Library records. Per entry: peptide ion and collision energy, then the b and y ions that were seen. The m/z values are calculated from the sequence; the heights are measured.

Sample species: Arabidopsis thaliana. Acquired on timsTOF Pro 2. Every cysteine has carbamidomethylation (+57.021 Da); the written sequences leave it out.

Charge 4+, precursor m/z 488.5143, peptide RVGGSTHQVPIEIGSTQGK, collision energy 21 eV
(412.212 54) "b8^2",
(433.241 51) "y4",
(461.746 95) "b9^2",
(510.273 44) "b10^2",
(520.273 48) "y5",
(558.299 64) "b6",
(566.815 72) "b11^2",
(577.294 46) "y6",
(631.336 100) "b12^2",
(687.878 74) "b13^2",
(690.378 53) "y7",
(922.485 49) "b9"

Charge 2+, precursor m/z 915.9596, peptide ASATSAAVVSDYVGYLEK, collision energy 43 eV
(389.239 45) "y3",
(418.193 32) "b5",
(489.230 90) "b6",
(560.267 100) "b7",
(609.324 55) "y5",
(659.336 93) "b8",
(758.404 82) "b9",
(871.456 34) "y7",
(986.483 46) "y8",
(1073.515 81) "y9",
(1172.583 43) "y10",
(1271.652 53) "y11",
(1342.689 36) "y12",
(1413.726 46) "y13"

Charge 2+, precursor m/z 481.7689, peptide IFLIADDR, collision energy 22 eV
(261.160 45) "b2",
(290.146 69) "y2",
(374.244 48) "b3",
(476.210 28) "y4",
(589.294 100) "y5",
(702.378 49) "y6",
(849.446 51) "y7"